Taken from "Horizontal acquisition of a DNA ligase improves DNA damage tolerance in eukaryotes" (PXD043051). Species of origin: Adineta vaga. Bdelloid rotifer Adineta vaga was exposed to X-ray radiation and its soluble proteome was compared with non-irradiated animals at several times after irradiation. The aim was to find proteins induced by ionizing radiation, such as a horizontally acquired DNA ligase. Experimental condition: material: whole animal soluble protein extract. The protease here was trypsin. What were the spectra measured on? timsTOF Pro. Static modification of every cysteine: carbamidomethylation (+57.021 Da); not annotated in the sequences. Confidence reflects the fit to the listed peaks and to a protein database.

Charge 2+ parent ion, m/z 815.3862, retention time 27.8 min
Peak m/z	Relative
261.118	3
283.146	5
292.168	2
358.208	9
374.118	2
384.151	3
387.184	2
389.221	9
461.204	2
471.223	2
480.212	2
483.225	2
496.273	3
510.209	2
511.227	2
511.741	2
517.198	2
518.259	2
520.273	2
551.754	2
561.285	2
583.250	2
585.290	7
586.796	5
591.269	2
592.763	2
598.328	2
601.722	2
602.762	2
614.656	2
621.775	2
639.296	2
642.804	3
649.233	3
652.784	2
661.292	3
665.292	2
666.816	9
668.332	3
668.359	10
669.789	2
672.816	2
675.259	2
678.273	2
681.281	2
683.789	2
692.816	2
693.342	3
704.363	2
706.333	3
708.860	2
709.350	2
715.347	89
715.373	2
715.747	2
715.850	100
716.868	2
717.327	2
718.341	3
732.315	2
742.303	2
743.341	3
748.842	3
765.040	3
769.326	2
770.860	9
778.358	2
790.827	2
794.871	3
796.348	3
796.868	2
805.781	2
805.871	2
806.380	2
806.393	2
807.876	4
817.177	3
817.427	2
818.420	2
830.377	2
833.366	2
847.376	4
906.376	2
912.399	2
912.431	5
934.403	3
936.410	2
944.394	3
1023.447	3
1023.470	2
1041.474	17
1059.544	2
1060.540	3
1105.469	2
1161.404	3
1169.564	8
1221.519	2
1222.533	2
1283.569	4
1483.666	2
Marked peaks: y4 = 496.27, y6 +AT = 668.36, y8 +ED = 912.43, y9 +E = 1041.47, y10 +K = 1169.56, y10++ = 585.29, y11++ +Y = 666.82, y12++ +P = 715.35, b4 = 461.20, b6 +KE = 718.34, b7 +E = 847.38, b11 = 1221.52, b13 +YV = 1483.67, y9-H2O = 1023.47, y12-H2O++ = 706.33, y13-H2O++ = 770.86, b8-H2O = 944.39, b11-NH3++ = 602.76, b12-H2O++ = 683.79, precursor-H2O++ = 806.38, int(EED) = 374.12, int(PYK) = 389.22, int(EPYK) = 518.26, y12++ M+1 = 715.85, b11 M+1 = 1222.53
Proposed peptide: AEPYKEEDATSYVK [high]
Mods: none; Calculated mass: 1628.7570 Da; Explained intensity: 62%; Backbone bonds with an ion: 10 of 13; Precursor neutral mass: 1628.758 Da; Specificity: one end was not made by the enzyme; Stretches of unproven order: A1-E2, A9-T10, Y12-V13